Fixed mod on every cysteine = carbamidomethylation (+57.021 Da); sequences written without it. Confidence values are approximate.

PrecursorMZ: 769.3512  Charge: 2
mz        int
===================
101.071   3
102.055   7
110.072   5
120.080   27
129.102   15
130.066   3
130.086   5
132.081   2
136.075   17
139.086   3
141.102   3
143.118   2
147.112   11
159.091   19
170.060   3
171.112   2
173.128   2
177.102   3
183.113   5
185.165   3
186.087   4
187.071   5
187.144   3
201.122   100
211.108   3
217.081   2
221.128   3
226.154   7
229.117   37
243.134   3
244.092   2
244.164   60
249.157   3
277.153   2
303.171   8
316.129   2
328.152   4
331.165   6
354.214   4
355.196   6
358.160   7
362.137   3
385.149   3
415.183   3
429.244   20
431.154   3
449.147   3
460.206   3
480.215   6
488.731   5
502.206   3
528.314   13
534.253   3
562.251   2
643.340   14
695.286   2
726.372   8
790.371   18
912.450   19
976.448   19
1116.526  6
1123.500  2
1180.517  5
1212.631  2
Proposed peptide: DLEGFWM[Oxidation]DVGQPK
Reliability: firm
Calculated monoisotopic mass: 1536.6919 Da; Precursor mass error: -2.6 ppm; Explained intensity: 80%; Backbone bonds with an ion: 10 of 12; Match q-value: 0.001; Observed mass: 1536.688 Da
Matched peaks:
201.122: a2
244.164: y2
229.117: b2
120.080: imm. F
429.244: y4
159.091: imm. W
912.450: y8-CH4SO
976.448: y8
790.371: y7
129.102: y1-H2O
643.340: y6
528.314: y5
147.112: y1
726.372: y7-CH4SO
358.160: b3
102.055: imm. E
226.154: y2-H2O
355.196: y3-NH3
480.215: y8-NH3²⁺
488.731: y8²⁺
187.071: EG internal
130.086: y1-NH3
354.214: y3-H2O
186.087: GQ internal
243.134: LE internal
415.183: b4
449.147: WM[Oxidation]D internal
534.253: a5
101.071: imm. Q
362.137: M[Oxidation]DV internal
211.108: b2-H2O
562.251: b5

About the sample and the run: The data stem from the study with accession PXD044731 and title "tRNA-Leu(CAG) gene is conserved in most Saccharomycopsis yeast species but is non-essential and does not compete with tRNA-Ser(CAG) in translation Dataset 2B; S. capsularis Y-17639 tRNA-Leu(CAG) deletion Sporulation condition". The origin of the sample is Saccharomycopsis capsularis. Sample details: strain: NRRL Y-17639; genotype: tRNA-Leu(CAG) deletion; material: cells; treatment: sporulation condition; medium: YM agar; time: 24 days at 25 °C. The protease here was trypsin. The instrument used was Q Exactive. Fragments with a clear isotope pattern were recalculated as singly charged ions.